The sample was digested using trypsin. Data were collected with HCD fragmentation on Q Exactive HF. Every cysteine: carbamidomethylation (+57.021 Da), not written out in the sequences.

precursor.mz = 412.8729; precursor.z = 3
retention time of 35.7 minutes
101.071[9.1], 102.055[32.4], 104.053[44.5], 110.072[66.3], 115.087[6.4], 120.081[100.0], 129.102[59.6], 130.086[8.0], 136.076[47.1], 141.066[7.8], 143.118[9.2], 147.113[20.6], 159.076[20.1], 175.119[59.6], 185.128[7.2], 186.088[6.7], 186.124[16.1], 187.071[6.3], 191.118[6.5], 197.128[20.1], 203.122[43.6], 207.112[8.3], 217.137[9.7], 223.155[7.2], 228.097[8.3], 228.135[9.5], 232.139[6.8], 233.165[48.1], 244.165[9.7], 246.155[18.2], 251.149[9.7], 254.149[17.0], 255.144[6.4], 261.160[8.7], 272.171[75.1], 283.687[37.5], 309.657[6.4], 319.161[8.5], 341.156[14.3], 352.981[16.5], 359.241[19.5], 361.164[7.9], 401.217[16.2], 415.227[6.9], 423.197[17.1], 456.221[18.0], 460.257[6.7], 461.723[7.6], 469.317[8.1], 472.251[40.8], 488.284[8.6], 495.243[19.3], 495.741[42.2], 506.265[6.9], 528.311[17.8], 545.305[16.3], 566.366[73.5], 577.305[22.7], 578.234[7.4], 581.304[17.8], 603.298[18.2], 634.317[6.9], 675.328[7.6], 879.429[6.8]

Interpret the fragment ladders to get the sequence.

With a charge of 3+, the precursor at m/z 412.8729 amounts to 1235.597 Da as a neutral molecule.

y fragments, read from the C-terminus, starting with one water and one proton (19.018):
y1 175.119: +156.101 = R
y2 272.171: +97.052 = P
y3 401.217: +129.046 = E
y4 472.251: +71.034 = A
y5 603.298: +131.047 = M
From the final y ion to the full peptide (MH+): 633.31 = unidentified residues

b series, read from the N-terminus, beginning at a proton (1.007):
b ion 506.265: +505.258 = unidentified residues
b ion 634.317: +128.052 = Q

From these steps alone: <gap 505.258>QMAEPR.

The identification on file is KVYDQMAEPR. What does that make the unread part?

505.258 Da is KVYD, whose residues add up to 505.254.
Calculated mass 1235.597 Da; observed 1235.597 Da.

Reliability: very strong, 99%
Peak assignments: 101.07 immonium Q | 102.06 immonium E | 104.05 immonium M | 136.08 immonium Y | 175.12 y1 | 255.14 y2-17 | 272.17 y2 | 401.22 y3 | 472.25 y4 | 506.27 b4 | 603.30 y5 | 634.32 b5